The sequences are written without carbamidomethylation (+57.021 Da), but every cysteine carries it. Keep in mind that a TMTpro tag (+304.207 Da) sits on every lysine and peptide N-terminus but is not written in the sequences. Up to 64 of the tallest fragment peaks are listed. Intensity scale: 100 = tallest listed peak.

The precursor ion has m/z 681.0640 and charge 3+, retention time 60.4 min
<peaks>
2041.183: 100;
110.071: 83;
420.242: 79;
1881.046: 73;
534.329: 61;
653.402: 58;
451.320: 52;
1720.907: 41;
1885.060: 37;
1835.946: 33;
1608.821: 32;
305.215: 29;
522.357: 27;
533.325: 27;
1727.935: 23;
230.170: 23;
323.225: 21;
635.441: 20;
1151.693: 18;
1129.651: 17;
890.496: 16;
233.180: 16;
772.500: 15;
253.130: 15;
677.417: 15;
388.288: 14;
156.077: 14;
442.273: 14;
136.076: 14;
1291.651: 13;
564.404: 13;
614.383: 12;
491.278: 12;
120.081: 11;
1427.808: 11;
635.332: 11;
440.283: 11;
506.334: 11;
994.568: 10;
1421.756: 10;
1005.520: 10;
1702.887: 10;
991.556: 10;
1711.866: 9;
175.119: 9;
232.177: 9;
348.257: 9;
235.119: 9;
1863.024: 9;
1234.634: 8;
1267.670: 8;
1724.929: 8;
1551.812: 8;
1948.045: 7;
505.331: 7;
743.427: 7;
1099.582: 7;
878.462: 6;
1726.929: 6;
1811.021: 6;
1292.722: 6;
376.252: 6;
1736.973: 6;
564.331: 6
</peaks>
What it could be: {"ADKLDFEYK": 0.90}
Modified residues: only the fixed ones
Elemental formula: C76[13C]21H152N14[15N]6O26
Calculated monoisotopic mass: 2040.1713 Da
Precursor mass error: -0.6 ppm
Bonds covered: 7 of 8
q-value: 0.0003
Observed mass: 2040.170 Da
Fragment ions:
- imm(F), 120.081
- imm(Y), 136.076
- whole tag, 305.215
- a_1+, 348.257
- b_1+, 376.252
- y_1+, 451.320
- b_2+, 491.278
- y_2+, 614.383
- y_3+, 743.427
- y_4+, 890.496
- y_5+, 1005.520
- b_5+, 1151.693
- b_7+, 1427.808
- precursor+, 2041.183

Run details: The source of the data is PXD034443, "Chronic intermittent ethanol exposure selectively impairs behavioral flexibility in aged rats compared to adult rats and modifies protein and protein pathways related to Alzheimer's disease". organism=Rattus norvegicus. Conditions of this sample: material: hippocampus; time: aged (70 weeks old at start); tmt mix: ethanol gavage and water gavage rats; fraction: 17. The protease here was trypsin. Instrument = Q Exactive HF.